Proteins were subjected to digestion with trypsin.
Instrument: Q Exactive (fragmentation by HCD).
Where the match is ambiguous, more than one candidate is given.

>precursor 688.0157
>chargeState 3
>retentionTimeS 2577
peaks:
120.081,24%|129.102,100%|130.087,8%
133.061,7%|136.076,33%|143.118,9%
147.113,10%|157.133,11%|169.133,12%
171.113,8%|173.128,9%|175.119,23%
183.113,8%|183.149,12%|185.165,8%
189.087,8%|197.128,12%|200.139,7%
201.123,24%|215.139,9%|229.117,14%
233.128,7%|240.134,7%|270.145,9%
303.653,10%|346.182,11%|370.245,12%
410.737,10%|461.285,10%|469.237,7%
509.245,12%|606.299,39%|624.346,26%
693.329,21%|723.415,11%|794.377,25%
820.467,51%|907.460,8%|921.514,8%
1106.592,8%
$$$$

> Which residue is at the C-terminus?
R = arginine.

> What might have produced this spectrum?
LDSQKHIDFALTSPYGGGR
Est. probability: 0.99
Competing matches: -

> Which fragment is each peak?
120.081,imm(F)
136.076,imm(Y)
175.119,y1
201.123,a2
229.117,b2
303.653,y6(2+)
346.182,y4
469.237,b8(2+)
509.245,y5
606.299,y6
693.329,y7
794.377,y8
907.460,y9
Apparently also in the isolation window: AAKVLEQLTGQTPVYSKAR (3+), giving b4 370.245, y5 624.346, y6 723.415, y7 820.467, y8 921.514, y10 1106.592